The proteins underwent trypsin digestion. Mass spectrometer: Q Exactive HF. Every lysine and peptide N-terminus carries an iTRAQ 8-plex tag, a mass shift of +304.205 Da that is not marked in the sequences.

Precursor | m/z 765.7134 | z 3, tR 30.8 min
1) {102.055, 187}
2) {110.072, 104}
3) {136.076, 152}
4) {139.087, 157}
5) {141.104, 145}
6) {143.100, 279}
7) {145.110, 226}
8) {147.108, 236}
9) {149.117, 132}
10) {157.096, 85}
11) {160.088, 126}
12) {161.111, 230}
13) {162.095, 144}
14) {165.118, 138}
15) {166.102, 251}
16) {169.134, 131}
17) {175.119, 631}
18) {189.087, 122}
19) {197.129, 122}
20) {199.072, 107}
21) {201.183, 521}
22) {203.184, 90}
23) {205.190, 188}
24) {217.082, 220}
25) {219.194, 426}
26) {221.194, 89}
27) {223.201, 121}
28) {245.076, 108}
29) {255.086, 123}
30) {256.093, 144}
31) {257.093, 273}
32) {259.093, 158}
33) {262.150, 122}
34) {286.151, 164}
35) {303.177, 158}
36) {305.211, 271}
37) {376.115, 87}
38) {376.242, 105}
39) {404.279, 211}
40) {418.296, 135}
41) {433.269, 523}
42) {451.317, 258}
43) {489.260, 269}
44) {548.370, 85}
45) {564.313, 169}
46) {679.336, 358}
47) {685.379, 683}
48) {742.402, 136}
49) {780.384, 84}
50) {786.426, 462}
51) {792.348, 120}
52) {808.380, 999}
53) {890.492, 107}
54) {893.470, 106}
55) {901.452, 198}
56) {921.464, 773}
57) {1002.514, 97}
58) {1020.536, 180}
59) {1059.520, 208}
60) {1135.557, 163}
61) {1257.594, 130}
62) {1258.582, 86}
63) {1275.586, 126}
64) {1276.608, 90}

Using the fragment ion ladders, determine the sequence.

The precursor ion at m/z 765.7134 carries charge 3+, so its neutral mass is 2294.118 Da.

y series, read from the C-terminus, beginning at water plus a proton (19.018):
y1 175.119: +156.101 = R
y2 303.177: +128.058 = Q
y3 489.260: +186.083 = W
y5 685.379: +196.119 = a gap that could be P + V
y6 786.426: +101.047 = T
y7 901.452: +115.026 = D
y8 1002.514: +101.062 = T
y9 1059.520: +57.006 = G
y11 1275.586: +216.066 = a gap that could be D + T, or E + S
How far from the last y ion to MH+? 1019.54 = a gap that this step does not resolve

b series, N-terminal residue first, counted from a proton (1.007):
b1 433.269: +432.262 = Q with the terminal +304.21
b2 564.313: +131.044 = M
b3 679.336: +115.023 = D
b4 808.380: +129.044 = E
b5 921.464: +113.084 = L/I
b6 1020.536: +99.072 = V
b7 1135.557: +115.021 = D

Given the precursor mass, the b ion at 1135.557 and the y ion at 1059.520 break bonds that are 101.06 apart: T

The steps fix QMDELVDTGTDT<196.119>WQR, where a mass stands for residues that they leave open. I and L are not distinguished.

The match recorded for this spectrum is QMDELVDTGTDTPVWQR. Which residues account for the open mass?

The gap of 196.119 is PV, calculated 196.121.
Whole peptide: calculated 2294.116 Da, measured 2294.118.

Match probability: 99%
Ions assigned: y1 = 175.119 | y2 = 303.177 | y3 = 489.260 | y5 = 685.379 | y6 = 786.426 | y7 = 901.452 | y8 = 1002.514 | y9 = 1059.520 | y11 = 1275.586 | b1 = 433.269 | b2 = 564.313 | b3 = 679.336 | b4 = 808.380 | b5 = 921.464 | b6 = 1020.536 | b7 = 1135.557 | y2-NH3 = 286.151 | y11-H2O = 1257.594 | y11-NH3 = 1258.582 | b9-NH3 = 1276.608 | a4 = 780.384 | a5 = 893.470 | PV-CO internal = 169.134 | DT-CO internal = 189.087 | PV internal = 197.129 | DT-H2O internal = 199.072 | DT internal = 217.082 | DE internal = 245.076 | MDE internal = 376.115 | immonium E = 102.055 | cleaved tag = 305.211